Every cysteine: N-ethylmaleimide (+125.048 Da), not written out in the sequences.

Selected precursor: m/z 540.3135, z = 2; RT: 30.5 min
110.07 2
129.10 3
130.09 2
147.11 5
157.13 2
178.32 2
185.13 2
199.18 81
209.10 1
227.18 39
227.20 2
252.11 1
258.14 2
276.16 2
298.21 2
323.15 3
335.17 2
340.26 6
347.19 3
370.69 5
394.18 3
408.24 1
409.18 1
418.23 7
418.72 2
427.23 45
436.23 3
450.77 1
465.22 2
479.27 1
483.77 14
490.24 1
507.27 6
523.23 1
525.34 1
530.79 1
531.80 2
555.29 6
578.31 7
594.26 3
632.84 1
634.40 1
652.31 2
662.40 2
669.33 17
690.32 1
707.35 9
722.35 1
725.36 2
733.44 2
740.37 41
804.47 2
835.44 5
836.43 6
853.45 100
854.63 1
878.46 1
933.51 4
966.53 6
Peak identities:
147.11 y1 +K
276.16 y2 +E
347.19 y3 +A
418.23 y4 +A
555.29 y5 +H
669.33 y6 +N
335.17 y6^2+
740.37 y7 +A
370.69 y7^2+
853.45 y8 +L
427.23 y8^2+
966.53 y9 +I
483.77 y9^2+
227.18 b2 +LI
340.26 b3 +L
525.34 b5 +AN
662.40 b6 +H
733.44 b7 +A
804.47 b8 +A
933.51 b9 +E
129.10 y1-H2O
130.09 y1-NH3
258.14 y2-H2O
652.31 y6-NH3
722.35 y7-H2O
835.44 y8-H2O
836.43 y8-NH3
418.72 y8-NH3^2+
199.18 a2
634.40 a6
531.80 precursor-NH3^2+
157.13 int LA-CO
185.13 int LA
209.10 int HA
252.11 int NH
298.21 int ILA
323.15 int ANH
394.18 int ANHA
409.18 int HAAE
436.23 int LANH
110.07 H immonium
Possible peptides:
- LILANHAAEK, confident, 99%
PTMs: none
Elemental formula: C48H82N14O14
Explained intensity: 91%
Bonds covered: 9 of 9
Protein match: Adenosine kinase (FGENESH: predicted gene_1.17, A0A0K3CAI2)
Protein positions: 176-185
Organism: Rhodotorula toruloides
Neutral mass: 1078.612 Da
Order not shown by the fragments: none

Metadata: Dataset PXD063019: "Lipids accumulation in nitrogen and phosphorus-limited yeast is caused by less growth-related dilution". The study's record names Yarrowia lipolytica and Rhodotorula toruloides. Sample details: strain: IFO0880; material: cells; method: label-free data-dependent acquisition, Orbitrap Fusion Lumos. Proteolytic enzyme: trypsin. Ions fragmented via HCD.